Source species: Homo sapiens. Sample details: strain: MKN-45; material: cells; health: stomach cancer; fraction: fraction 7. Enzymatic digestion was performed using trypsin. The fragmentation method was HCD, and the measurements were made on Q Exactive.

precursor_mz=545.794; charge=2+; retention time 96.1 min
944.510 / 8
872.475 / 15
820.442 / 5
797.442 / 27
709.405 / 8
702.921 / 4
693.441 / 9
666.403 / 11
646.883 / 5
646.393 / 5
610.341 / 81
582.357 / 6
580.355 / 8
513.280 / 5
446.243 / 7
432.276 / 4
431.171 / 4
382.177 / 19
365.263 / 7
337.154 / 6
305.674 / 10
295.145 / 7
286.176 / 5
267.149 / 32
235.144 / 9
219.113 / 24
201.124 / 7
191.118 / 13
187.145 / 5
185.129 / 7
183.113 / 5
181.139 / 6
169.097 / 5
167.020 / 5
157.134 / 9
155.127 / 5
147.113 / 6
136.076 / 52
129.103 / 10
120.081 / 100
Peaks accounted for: immonium F = 120.081, immonium Y = 136.076, y(1) = 181.139, a(2) = 191.118, b(2) = 219.113, y(6)²⁺ = 305.674, b(3) = 382.177, y(6) = 610.341, y(7) = 709.405, y(8) = 872.475
Top hit: FAYVPFGAGR(+6) (0.99)
Chemical formula: C47[13C]6H73N13O12; Intensity explained: 58%; Cleavages seen: 4 of 9; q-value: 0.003; Precursor neutral mass: 1089.573 Da; Order not fixed by the main ion series: F1-A2, P5-G9